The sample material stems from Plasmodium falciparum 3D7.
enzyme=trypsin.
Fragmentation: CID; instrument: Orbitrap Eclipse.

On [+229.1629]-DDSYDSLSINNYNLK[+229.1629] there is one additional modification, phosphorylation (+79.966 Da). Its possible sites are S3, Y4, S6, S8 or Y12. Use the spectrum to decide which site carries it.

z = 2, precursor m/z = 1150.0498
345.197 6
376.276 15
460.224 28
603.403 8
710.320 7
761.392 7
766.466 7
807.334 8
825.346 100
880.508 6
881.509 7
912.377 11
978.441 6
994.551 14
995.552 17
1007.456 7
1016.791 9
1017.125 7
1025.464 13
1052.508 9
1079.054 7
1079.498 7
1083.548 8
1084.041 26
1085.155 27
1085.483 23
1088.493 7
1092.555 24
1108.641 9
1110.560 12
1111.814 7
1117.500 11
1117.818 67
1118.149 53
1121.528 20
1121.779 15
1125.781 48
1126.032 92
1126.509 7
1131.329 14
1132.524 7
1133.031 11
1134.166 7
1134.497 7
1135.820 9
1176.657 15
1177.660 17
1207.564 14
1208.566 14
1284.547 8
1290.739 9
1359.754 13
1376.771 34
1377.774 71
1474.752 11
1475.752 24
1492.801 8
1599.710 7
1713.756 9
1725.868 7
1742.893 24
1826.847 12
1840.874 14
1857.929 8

Take b6 at 912.377 and b7 at 1025.464: this evidence fits S8 and not S6. What is seen for b5 at 825.346, b7 at 1025.464 and y10 at 1474.752 fits S8 and does not fit Y4. For y4 at 766.466, y5 at 880.508 and y6 at 994.551, S8 gives a match and placement on Y12 gives none. Site = S8; peptide = [+229.1629]-DDSYDSLS[+79.9663]INNYNLK[+229.1629].

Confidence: 99%
Peaks accounted for: 376.28 y1, 603.40 y3, 766.47 y4, 880.51 y5, 994.55 y6, 1474.75 y10, 345.20 b1, 460.22 b2, 710.32 b4, 825.35 b5, 912.38 b6, 1025.46 b7, 1176.66 y8-H3PO4, 1376.77 y10-H3PO4, 807.33 b5-H2O, 1007.46 b7-H2O, 1207.56 b9-H3PO4, 881.51 y5 M+1, 995.55 y6 M+1, 1177.66 y8-H3PO4 M+1, 1208.57 b9-H3PO4 M+1